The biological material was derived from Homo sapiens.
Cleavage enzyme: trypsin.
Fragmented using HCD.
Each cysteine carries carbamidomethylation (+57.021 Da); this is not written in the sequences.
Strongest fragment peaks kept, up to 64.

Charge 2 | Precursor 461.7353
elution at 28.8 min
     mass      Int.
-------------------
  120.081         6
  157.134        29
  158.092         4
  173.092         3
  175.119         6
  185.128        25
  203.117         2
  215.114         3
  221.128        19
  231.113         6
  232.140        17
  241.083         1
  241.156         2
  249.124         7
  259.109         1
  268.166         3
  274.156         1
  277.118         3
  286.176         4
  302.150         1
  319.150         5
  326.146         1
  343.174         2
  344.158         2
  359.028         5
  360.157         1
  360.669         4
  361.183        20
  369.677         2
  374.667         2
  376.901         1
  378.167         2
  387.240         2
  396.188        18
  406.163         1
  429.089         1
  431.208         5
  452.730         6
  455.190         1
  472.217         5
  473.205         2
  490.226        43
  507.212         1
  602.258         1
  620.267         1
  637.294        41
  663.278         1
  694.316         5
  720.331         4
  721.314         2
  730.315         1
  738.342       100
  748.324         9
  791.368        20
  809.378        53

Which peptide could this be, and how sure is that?
IATFEEGR
Confidence in the match: 0.99

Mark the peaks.
738.342  y6
809.378  y7
490.226  y4
637.294  y5
157.134  a2
185.128  b2
361.183  y3
791.368  y7-H2O
221.128  internal-TF-CO
396.188  y7-H2O(2+)
232.140  y2
249.124  internal-TF
231.113  internal-TF-H2O
120.081  immonium F
452.730  parent-H2O(2+)
175.119  y1
319.150  y5(2+)
472.217  y4-H2O
286.176  b3
360.669  y6-H2O(2+)
158.092  y1-NH3
720.331  y6-H2O
173.092  internal-AT
277.118  internal-FE
215.114  y2-NH3
268.166  b3-H2O
721.314  y6-NH3
369.677  y6(2+)
378.167  internal-TFE
343.174  y3-H2O
344.158  y3-NH3
259.109  internal-FE-H2O
620.267  y5-NH3
406.163  internal-FEE
507.212  internal-TFEE
360.157  internal-TFE-H2O